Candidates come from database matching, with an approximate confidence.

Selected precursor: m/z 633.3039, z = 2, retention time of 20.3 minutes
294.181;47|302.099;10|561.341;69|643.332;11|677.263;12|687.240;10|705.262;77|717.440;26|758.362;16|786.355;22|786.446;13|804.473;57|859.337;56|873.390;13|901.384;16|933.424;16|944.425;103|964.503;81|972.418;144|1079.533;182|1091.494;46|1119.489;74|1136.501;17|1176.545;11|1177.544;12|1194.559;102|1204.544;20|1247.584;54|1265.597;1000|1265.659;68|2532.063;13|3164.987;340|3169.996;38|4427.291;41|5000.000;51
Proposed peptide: ADDC[Carbamidomethyl]SRPGIFK
Est. probability: 99%
Also possible: none in contention
Molecular formula: C53H84N16O18S | Theoretical neutral mass: 1264.5870 Da | Residues the ladder does not order: P7-G8
Assignments: 1265.597 precursor | 1079.533 y9 | 972.418 b9 | 944.425 a9 | 1194.559 y10 | 964.503 y8 | 705.262 b6 | 1119.489 b10 | 561.341 y5 | 804.473 y7 | 859.337 b8 | 294.181 y2 | 1091.494 a10 | 717.440 y6 | 677.263 a6 | 1177.544 y10-H2O iso1 | 1176.545 y10-H2O | 302.099 b3

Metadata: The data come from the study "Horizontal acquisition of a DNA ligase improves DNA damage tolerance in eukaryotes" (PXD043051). Taxonomy: Adineta vaga. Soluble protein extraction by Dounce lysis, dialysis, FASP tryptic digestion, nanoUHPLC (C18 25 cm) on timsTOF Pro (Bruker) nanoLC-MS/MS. Sample conditions: material: whole animal soluble protein extract. The digest was prepared with trypsin. The peptides were measured on timsTOF Pro.